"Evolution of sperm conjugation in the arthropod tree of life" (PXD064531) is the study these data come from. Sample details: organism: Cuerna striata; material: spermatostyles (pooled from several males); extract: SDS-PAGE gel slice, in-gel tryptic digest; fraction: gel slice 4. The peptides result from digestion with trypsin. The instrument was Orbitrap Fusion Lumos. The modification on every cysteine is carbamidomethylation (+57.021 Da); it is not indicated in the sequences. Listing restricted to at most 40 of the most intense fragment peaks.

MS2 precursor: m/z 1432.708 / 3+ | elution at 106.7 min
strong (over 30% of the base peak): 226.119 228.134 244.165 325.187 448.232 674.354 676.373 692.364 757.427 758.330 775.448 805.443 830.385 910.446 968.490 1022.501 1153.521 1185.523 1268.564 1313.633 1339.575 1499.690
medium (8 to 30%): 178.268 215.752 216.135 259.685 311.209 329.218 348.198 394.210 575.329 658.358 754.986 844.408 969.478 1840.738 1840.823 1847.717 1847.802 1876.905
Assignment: INPLHTVPAIDDDGYTLGGSQAIATYLADKYGQDDSLYPK
Estimated confidence: very likely
Theoretical neutral mass: 4295.0910 Da | Explained intensity: 39% | Bond coverage: 10 of 39 | Order not fixed by the main ion series: I1-N2, L4-H5, P8-A24, T25-L27, A28-D29, Y31-Y38, P39-K40
Peak annotations:
228.13 b2
244.17 y2
325.19 b3
575.33 b5
658.36 b6-18
676.37 b6
757.43 b7-18
775.45 b7
1022.50 y18-17^2+
1185.52 y10
1313.63 y11
1499.69 y13
1876.91 y16